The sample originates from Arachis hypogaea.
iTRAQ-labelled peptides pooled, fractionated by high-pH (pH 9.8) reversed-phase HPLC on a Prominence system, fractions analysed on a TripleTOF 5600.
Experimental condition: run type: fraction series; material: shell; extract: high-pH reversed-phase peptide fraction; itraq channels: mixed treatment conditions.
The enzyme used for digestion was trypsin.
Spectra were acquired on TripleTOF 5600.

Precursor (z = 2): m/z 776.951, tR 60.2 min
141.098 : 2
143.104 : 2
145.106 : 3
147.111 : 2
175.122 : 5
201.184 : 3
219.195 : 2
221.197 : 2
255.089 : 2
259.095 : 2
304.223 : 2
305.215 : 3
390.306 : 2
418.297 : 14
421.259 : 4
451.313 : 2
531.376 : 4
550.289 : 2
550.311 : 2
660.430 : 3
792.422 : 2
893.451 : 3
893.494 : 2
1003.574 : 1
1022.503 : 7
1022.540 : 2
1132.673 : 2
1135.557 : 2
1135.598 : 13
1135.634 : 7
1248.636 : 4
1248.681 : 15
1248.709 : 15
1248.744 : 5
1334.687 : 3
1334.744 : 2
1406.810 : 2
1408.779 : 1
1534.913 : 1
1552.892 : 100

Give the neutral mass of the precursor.
Computed: 1551.887 Da. Method: (m/z − 1.00728) × 2.

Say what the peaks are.
175.122,y1 +R
421.259,y3 +FV
550.289,y4 +E
792.422,y6 +LE
1022.503,y8 +ET
1135.598,y9 +L
418.297,b1 +(itraq8)-L
531.376,b2 +L
660.430,b3 +E
390.306,a1
1552.892,precursor
305.215,whole tag

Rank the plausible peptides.
#1 (itraq8)-LLETLEEFVR - 0.99

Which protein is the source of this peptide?
L-ascorbate peroxidase (Ahy_A08g040890, A0A445C0Z0), residues 366 to 375 (other genes whose proteins hold it: 1).

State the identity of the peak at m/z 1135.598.
At m/z 1135.598 the ion is y9, which denotes the last 9 residues (LETLEEFVR), charge 1+.